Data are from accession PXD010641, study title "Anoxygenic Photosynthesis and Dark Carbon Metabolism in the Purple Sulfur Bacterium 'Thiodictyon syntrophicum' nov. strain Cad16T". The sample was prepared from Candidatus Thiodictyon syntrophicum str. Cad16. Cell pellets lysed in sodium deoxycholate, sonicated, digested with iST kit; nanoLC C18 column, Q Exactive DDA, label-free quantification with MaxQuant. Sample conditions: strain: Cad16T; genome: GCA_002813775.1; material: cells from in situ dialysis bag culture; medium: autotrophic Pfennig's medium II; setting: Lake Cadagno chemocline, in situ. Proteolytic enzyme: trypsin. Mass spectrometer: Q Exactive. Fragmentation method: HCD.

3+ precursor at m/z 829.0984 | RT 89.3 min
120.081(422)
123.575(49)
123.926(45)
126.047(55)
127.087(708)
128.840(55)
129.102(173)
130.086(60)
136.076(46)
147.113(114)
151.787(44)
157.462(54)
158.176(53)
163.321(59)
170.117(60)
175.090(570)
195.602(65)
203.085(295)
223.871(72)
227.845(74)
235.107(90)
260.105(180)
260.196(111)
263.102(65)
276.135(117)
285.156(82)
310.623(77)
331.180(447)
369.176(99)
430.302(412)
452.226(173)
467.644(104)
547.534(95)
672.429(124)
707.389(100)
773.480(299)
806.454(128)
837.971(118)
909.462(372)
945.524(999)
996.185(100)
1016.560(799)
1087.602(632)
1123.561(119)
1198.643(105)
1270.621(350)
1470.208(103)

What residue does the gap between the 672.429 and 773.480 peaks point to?
That is a gap of 101.051, so it matches threonine (T) (residue mass 101.048).

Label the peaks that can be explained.
147.113 y1+ +K, 260.196 y2+ +L, 430.302 y4+ +GL, 672.429 y6+ +LE, 773.480 y7+ +T, 945.524 y9+ +DG, 1016.560 y10+ +A, 1087.602 y11+ +A, 203.085 b2+ +AM, 260.105 b3+ +G, 909.462 b9+, 1123.561 b11+ +VD, 1270.621 b12+ +F, 129.102 y1-H2O+, 130.086 y1-NH3+, 1198.643 y12-NH3+, 175.090 a2+, 235.107 DF-CO internal, 263.102 DF internal, 276.135 FQ internal, 452.226 TNVH internal, 120.081 imm F

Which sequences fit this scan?
AMGVTNVHVVDFQAADGTLEGLLK (almost certain, 99%)

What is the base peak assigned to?
The signal at m/z 945.524 is annotated y9+: the last 9 residues (DGTLEGLLK), charge 1+.

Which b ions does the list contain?
b2, b3, b9, b11 and b12.